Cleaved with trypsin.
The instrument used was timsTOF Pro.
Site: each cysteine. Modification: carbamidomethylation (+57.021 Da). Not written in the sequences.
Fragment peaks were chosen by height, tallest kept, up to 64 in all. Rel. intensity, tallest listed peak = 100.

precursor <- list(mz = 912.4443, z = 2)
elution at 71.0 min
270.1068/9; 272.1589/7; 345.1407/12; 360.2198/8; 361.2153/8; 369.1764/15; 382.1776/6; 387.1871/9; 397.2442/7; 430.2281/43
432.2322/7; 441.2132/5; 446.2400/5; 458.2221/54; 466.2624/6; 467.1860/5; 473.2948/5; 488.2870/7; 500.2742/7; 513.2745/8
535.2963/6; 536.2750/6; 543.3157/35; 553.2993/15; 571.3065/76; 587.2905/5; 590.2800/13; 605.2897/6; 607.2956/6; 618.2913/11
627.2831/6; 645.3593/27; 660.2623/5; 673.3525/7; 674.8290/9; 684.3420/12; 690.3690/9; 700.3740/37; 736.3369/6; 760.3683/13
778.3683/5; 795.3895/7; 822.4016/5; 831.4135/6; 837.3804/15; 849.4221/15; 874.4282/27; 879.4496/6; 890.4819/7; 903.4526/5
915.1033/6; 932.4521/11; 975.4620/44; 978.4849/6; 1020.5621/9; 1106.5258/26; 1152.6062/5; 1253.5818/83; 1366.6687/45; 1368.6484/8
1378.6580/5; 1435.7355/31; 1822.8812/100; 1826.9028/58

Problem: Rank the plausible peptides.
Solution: ASEGLIFMTNDGDIVNK (confident, 99%)

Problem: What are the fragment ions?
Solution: 360.2198 y3 +VNK, 645.3593 y6 +GDI, 874.4282 y8 +ND, 975.4620 y9 +T, 1106.5258 y10 +M, 1253.5818 y11 +F, 627.2831 y11++, 1366.6687 y12 +I, 345.1407 b4, 458.2221 b5 +L, 571.3065 b6 +I, 849.4221 b8 +FM, 618.2913 y11-H2O++, 674.8290 y12-H2O++, 760.3683 y14-NH3++, 270.1068 b3-H2O, 553.2993 b6-H2O, 700.3740 b7-H2O, 831.4135 b8-H2O, 932.4521 b9-H2O, 430.2281 a5, 543.3157 a6, 903.4526 parent-H2O++, 387.1871 int SEGL

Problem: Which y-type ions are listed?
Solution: y3, y6, y8, y9, y10, y11 and y12.

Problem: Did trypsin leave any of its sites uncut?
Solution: Count: 0.